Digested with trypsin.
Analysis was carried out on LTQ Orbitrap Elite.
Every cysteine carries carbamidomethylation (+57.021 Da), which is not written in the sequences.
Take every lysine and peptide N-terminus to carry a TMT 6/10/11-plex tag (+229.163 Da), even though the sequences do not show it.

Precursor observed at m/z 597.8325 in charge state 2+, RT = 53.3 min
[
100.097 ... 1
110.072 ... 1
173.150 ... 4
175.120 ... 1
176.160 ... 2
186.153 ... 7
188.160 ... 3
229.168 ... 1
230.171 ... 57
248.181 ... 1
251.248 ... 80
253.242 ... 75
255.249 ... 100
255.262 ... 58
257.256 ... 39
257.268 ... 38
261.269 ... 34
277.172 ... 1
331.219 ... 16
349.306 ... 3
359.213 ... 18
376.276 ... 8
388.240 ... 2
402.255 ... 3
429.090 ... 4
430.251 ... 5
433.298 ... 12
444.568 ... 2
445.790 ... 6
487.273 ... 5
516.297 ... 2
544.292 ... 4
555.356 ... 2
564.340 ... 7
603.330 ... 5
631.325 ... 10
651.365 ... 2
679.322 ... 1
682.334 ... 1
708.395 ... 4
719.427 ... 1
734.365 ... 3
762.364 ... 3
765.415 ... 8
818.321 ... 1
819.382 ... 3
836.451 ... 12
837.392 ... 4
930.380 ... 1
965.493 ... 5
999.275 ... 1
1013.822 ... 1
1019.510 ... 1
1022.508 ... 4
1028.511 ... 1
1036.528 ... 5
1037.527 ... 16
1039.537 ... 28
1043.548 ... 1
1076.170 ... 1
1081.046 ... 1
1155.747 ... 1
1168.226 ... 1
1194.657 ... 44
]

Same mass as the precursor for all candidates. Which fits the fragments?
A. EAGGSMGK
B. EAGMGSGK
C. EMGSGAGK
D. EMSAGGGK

EAGGSMGK, option A. A count of matched b and y ions gives 14 for A, 10 for B, 6 for C and 6 for D.

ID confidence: 99%
Annotation: whole tag = 230.171; precursor = 1194.657; b1 = 359.213; a1 = 331.219; y2 = 433.298; y7 = 836.451; b5 = 631.325; y6 = 765.415; y1 = 376.276; y3 = 564.340; b2 = 430.251; a5 = 603.330; b3 = 487.273; b4 = 544.292; y5 = 708.395; b6 = 762.364; a2 = 402.255; b7 = 819.382; y4 = 651.365; a4 = 516.297